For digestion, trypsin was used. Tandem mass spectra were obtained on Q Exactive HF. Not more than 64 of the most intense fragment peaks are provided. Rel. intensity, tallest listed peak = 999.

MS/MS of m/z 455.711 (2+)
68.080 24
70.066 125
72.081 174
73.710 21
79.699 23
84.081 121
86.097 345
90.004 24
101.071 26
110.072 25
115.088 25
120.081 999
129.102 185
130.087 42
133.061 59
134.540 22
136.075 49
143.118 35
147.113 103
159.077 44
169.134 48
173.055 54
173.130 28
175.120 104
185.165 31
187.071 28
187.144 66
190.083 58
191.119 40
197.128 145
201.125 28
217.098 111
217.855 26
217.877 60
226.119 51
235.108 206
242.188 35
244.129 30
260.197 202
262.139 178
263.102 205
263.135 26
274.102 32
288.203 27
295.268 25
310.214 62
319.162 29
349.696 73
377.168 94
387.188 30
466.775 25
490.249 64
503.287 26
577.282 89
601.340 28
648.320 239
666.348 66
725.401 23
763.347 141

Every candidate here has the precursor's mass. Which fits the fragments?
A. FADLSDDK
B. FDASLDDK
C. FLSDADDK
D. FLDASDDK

B (FDASLDDK).

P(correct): 99%
Ions assigned:
| m/z | ion |
|---|---|
| 120.08 | immonium F |
| 86.10 | immonium L/I |
| 648.32 | y6 |
| 235.11 | a2 |
| 263.10 | b2 |
| 129.10 | y1-H2O |
| 262.14 | y2 |
| 763.35 | y7 |
| 84.08 | immonium K-NH3 |
| 147.11 | y1 |
| 377.17 | y3 |
| 577.28 | y5 |
| 490.25 | y4 |
| 159.08 | AS internal |
| 130.09 | y1-NH3 |
| 274.10 | DAS internal |
| 244.13 | y2-H2O |
| 387.19 | DASL internal |
| 201.13 | SL internal |
| 173.13 | SL-CO internal |
| 187.07 | DA internal |